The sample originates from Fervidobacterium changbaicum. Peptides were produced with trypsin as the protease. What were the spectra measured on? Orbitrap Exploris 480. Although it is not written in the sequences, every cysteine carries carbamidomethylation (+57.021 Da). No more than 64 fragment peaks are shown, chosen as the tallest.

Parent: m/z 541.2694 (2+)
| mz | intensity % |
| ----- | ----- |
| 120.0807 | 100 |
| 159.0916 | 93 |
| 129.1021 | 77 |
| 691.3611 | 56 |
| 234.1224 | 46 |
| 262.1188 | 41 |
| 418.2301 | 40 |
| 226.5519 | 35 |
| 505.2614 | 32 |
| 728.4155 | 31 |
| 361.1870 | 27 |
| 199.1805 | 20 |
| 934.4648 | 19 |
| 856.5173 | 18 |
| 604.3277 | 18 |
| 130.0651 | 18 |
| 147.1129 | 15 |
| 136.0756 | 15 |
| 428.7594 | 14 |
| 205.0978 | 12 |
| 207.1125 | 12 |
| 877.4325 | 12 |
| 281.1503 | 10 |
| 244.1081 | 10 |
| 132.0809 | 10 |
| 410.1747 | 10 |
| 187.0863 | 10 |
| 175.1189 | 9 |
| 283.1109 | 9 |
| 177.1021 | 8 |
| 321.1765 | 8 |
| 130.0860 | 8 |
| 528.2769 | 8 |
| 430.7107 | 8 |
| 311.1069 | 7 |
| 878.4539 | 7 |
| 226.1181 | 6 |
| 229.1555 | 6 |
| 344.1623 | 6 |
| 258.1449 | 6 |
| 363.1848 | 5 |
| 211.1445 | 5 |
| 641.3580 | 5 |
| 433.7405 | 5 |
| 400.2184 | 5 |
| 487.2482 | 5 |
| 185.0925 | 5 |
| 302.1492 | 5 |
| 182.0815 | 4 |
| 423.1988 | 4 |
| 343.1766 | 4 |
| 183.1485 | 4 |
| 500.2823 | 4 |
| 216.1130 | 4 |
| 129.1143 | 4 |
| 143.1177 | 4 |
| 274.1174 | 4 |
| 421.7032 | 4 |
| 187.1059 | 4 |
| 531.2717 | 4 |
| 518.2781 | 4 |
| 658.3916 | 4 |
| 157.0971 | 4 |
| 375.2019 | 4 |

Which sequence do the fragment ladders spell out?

A neutral mass of 1080.524 Da follows from the precursor at m/z 541.2694 with charge 2+.

y series (read from the C-terminus; start 19.018, water plus a proton):
y1 147.1129: +128.0951 = K
y3 321.1765: +174.0636 = possibly S + S
y4 418.2301: +97.0536 = P
y5 505.2614: +87.0313 = S
y6 604.3277: +99.0663 = V
y7 691.3611: +87.0334 = S
y8 877.4325: +186.0714 = W
y9 934.4648: +57.0323 = G
MH+ minus the last y ion: 147.07 = F

Together the steps give FGWSVSP[174.0636 Da]K, with each open stretch written as its mass.

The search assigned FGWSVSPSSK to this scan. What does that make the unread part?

Gap 174.0636 -> SS (174.064)
The peptide's calculated mass is 1080.524 Da.

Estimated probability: 0.99
Marked peaks:
- imm F, 120.0807
- y1-H2O, 129.1021
- y1-NH3, 130.0860
- y1, 147.1129
- int SP-CO, 157.0971
- imm W, 159.0916
- a2, 177.1021
- int SP, 185.0925
- b2-H2O, 187.0863
- int SV, 187.1059
- b2, 205.0978
- int GW-CO, 216.1130
- int GW, 244.1081
- int WS, 274.1174
- y3, 321.1765
- a3, 363.1848
- y4-H2O, 400.2184
- y4, 418.2301
- y8-NH3++, 430.7107
- y5-H2O, 487.2482
- y5, 505.2614
- y6, 604.3277
- y7, 691.3611
- y8, 877.4325
- y9, 934.4648